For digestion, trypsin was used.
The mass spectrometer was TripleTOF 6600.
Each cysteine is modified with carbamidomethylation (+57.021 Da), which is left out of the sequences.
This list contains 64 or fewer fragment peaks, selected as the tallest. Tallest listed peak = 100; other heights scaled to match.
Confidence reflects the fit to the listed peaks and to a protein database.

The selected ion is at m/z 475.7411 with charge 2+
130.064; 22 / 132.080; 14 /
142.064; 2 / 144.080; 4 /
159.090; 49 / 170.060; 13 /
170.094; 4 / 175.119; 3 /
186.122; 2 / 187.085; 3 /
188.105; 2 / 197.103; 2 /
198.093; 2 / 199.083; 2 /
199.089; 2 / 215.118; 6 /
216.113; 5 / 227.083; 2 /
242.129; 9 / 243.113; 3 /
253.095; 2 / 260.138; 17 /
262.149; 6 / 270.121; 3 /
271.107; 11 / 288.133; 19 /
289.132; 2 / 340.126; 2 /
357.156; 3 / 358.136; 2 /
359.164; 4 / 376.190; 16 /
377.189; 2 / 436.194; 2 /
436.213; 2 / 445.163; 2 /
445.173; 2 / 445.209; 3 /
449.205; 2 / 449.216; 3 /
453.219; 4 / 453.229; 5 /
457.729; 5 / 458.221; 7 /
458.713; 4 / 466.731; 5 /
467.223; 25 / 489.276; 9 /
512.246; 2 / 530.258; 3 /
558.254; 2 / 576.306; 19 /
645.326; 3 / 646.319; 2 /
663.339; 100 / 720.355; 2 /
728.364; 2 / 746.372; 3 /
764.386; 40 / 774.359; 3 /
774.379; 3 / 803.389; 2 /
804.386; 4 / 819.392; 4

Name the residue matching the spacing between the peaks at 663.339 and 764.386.
Spacing 101.047 -> threonine (T), residue mass 101.048.

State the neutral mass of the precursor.
949.468 Da, found by subtracting 1.00728 from the m/z and multiplying the difference by 2.

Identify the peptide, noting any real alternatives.
1. WTSSINSR - 0.99

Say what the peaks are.
175.119 y1; 262.149 y2; 376.190 y3; 489.276 y4; 576.306 y5; 663.339 y6; 764.386 y7; 288.133 b2; 359.164 y3-NH3; 645.326 y6-H2O; 746.372 y7-H2O; 270.121 b2-H2O; 357.156 b3-H2O; 260.138 a2; 466.731 parent-H2O^2; 467.223 parent-NH3^2; 159.090 immonium W; 289.132 b2 iso1; 377.189 y3 iso1; 646.319 y6-H2O iso1

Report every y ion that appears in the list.
y1, y2, y3, y4, y5, y6 and y7.

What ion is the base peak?
Ion y6 is the peak at m/z 663.339: the last 6 residues (SSINSR), charge 1+.

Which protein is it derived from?
chitinase (VIT_16s0050g02220, F6H6H8), residues 309 to 316; it is shared, with other genes numbering 10.

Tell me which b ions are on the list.
b2.